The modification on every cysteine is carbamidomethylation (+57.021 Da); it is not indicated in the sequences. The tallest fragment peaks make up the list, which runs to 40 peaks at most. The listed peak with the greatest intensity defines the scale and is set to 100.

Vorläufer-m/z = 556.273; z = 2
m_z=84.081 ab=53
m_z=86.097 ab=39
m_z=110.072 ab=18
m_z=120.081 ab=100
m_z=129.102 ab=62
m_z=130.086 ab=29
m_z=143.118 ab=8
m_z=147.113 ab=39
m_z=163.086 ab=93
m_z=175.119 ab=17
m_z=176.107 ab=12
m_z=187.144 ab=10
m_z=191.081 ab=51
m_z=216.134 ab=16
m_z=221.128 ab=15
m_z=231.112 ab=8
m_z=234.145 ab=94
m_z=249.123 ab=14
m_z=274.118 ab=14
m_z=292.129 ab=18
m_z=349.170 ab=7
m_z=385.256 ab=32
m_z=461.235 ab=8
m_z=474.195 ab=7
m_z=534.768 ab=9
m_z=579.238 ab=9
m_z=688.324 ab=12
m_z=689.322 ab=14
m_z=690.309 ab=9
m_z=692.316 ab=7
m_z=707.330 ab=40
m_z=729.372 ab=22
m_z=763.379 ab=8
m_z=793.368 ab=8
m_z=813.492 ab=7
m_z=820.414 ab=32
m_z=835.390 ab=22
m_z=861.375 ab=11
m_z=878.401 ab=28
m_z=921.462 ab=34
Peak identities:
y1 +K 147.113
y2 +S 234.145
y3 +D 349.170
y6 +SRD 707.330
y7 +I 820.414
y8 +T 921.462
y8^2 461.235
b1 +[Carbamyl]-F 191.081
b2 +T 292.129
b6 763.379
b7 +D 878.401
y1-18 129.102
y1-17 130.086
y2-18 216.134
y6-18 689.322
y6-17 690.309
b2-18 274.118
b7-17 861.375
a1 163.086
int. SRDD 474.195
Imm-K-17 84.081
Imm-L/I 86.097
Imm-F 120.081
Leading candidate: [Carbamyl]-FTISRDDSK - near certain
Modified residues: carbamylation on the N-terminus; Formula: C46H74N14O18; Theoretical neutral mass: 1110.5306 Da; Matched intensity: 78%; Measured neutral mass: 1110.531 Da; Stretches of unproven order: S4-D6

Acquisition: This one is from Homo sapiens. Experimental condition: material: lung tissue; clinical group: adjacent non-tumor lung; method: label-free LC-MS/MS, Q Exactive, basic reversed-phase fractionation; fraction: bRPLC fraction 04. Protease: trypsin. Fragmentation technique: HCD.